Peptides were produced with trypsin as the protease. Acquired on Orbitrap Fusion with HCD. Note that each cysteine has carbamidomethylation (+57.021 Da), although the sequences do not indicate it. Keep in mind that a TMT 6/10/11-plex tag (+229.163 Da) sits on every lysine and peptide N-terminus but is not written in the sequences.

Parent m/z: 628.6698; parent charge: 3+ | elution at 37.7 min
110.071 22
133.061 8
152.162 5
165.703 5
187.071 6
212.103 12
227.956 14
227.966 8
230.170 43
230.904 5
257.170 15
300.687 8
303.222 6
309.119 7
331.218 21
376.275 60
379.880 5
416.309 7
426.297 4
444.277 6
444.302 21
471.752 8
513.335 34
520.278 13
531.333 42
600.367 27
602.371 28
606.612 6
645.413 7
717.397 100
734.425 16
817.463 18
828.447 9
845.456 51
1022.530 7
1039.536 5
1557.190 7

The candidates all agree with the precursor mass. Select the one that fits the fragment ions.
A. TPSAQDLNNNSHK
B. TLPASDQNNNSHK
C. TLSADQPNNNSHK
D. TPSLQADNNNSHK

Candidate C, TLSADQPNNNSHK. Matched b and y ions by option: 8 for A, 9 for B, 14 for C and 8 for D.

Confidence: high, 99%
Fragment ions: 376.275: y1+, 513.335: y2+, 257.170: y2++, 600.367: y3+, 300.687: y3++, 828.447: y5+, 471.752: y6++, 520.278: y7++, 331.218: b1+, 444.302: b2+, 531.333: b3+, 602.371: b4+, 717.397: b5+, 845.456: b6+, 1022.530: y7-NH3+, 303.222: a1+, 416.309: a2+, 817.463: a6+, 187.071: internal AD, 212.103: internal PN, 110.071: imm H, 230.170: whole tag